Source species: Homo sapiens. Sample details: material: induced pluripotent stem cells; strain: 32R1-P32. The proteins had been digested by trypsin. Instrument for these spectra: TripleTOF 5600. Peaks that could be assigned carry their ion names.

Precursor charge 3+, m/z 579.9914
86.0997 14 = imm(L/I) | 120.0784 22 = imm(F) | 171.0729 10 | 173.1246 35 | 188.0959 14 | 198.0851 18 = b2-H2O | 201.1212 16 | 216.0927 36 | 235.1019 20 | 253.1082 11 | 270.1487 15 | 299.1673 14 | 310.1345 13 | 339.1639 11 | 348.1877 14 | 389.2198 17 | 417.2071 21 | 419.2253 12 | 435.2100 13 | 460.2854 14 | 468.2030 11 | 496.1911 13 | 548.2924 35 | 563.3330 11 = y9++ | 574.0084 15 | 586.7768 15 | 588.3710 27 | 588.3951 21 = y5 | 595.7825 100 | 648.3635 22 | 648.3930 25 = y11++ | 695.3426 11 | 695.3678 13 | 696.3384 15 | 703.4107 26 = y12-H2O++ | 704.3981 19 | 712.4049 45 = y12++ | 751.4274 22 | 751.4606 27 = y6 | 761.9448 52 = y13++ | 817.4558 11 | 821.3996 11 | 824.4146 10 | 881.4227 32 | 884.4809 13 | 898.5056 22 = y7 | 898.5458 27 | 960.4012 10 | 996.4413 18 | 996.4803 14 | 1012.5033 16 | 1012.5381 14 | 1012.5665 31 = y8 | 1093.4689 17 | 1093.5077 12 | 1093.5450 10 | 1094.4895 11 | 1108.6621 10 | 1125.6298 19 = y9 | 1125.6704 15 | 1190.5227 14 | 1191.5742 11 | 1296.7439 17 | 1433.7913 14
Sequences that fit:
* NTVQGIINFYTALRK (fairly confident, 90%)
Mods: none
Theoretical neutral mass: 1736.9574 Da
Precursor error: -2.9 ppm
Backbone bonds with an ion: 8 of 14
Taxon: Homo sapiens
Precursor neutral mass: 1736.952 Da